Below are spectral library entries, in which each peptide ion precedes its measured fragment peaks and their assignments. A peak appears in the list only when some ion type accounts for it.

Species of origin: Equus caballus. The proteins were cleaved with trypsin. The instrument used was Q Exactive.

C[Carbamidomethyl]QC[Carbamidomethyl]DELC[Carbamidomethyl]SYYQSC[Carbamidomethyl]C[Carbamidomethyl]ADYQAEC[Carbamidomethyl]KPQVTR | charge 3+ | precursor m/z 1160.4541
133.043 64 a1
136.076 41 immonium Y
175.119 29 y1
245.077 9 int DE
272.070 20 b2-NH3
276.065 10 int C[Carbamidomethyl]D
276.167 16 y2
289.097 53 b2
289.133 9 int C[Carbamidomethyl]K
292.129 9 int YQ
405.108 22 int C[Carbamidomethyl]DE
449.126 13 b3
518.194 9 int C[Carbamidomethyl]DEL
547.129 9 b4-NH3
564.153 9 b4
600.347 100 y5
693.196 11 b5
728.440 13 y6
888.472 21 y7
1017.518 16 y8
1088.552 23 y9
1216.604 15 y10
1379.670 20 y11
1494.692 9 y12
1972.824 8 y16
Estimated probability: 0.99